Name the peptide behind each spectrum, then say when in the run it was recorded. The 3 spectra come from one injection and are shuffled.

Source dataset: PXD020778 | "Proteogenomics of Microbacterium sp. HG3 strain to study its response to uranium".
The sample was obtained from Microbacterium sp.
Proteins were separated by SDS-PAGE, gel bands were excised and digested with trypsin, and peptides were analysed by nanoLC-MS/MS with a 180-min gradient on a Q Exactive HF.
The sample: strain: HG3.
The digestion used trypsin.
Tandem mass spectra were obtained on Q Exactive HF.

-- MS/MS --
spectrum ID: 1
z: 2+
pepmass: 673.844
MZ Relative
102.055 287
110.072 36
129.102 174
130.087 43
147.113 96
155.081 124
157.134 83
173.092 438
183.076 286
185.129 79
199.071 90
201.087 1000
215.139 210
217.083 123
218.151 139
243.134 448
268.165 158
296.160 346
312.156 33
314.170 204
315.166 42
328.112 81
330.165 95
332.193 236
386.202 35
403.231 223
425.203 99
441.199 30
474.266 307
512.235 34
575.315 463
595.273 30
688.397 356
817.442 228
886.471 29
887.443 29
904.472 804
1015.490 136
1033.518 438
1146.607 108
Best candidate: EALESELTAANAK (confidence 0.99)
Peaks accounted for: 102.055 -> a1; 129.102 -> y1-H2O; 130.087 -> y1-NH3; 147.113 -> y1; 157.134 -> int(AL-CO); 173.092 -> a2; 183.076 -> b2-H2O; 185.129 -> int(AL); 199.071 -> int(ES-H2O); 201.087 -> b2; 215.139 -> int(LT); 217.083 -> int(ES); 218.151 -> y2; 243.134 -> int(LE); 296.160 -> b3-H2O; 312.156 -> int(LES-H2O); 314.170 -> b3; 315.166 -> y3-NH3; 330.165 -> int(LES); 332.193 -> y3; 386.202 -> y4-NH3; 403.231 -> y4; 425.203 -> b4-H2O; 474.266 -> y5; 512.235 -> b5-H2O; 575.315 -> y6; 688.397 -> y7; 817.442 -> y8; 886.471 -> y9-H2O; 887.443 -> y9-NH3; 904.472 -> y9; 1015.490 -> b10; 1033.518 -> y10; 1146.607 -> y11
RT: 41.9 min

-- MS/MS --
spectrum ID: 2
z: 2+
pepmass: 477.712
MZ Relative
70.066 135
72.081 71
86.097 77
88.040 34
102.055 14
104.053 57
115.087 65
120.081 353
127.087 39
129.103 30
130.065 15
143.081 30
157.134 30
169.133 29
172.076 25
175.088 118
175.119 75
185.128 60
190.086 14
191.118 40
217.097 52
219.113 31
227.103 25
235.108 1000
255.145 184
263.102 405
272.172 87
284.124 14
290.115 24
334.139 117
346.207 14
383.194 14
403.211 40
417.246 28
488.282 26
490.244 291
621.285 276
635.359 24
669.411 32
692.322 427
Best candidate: DFAMSMPR (confidence 0.99)
Peaks accounted for: 70.066 -> imm. P; 88.040 -> a1; 104.053 -> imm. M; 120.081 -> imm. F; 175.119 -> y1; 191.118 -> int(FA-CO); 219.113 -> int(FA); 235.108 -> a2; 255.145 -> y2-NH3; 263.102 -> b2; 272.172 -> y2; 290.115 -> int(AMS); 334.139 -> b3; 403.211 -> y3; 490.244 -> y4; 621.285 -> y5; 692.322 -> y6
RT: 56.8 min

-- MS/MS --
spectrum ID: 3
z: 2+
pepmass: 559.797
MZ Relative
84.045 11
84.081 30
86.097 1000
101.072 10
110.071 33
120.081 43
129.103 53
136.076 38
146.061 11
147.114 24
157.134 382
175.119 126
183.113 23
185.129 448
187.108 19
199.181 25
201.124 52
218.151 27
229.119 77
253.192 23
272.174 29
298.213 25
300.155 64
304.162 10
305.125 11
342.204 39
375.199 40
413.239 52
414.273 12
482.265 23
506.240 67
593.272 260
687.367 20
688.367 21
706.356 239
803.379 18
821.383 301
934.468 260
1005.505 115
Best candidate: LALDLSMAER (confidence 0.99)
Peaks accounted for: 84.045 -> imm. E-H2O; 86.097 -> imm. L/I; 157.134 -> a2; 175.119 -> y1; 183.113 -> int(LS-H2O); 185.129 -> b2; 201.124 -> int(LS); 229.119 -> int(LD); 298.213 -> b3; 300.155 -> int(ALD); 304.162 -> y2; 342.204 -> int(LDL); 375.199 -> y3; 413.239 -> b4; 506.240 -> y4; 593.272 -> y5; 706.356 -> y6; 803.379 -> y7-H2O; 821.383 -> y7; 934.468 -> y8; 1005.505 -> y9
RT: 68.7 min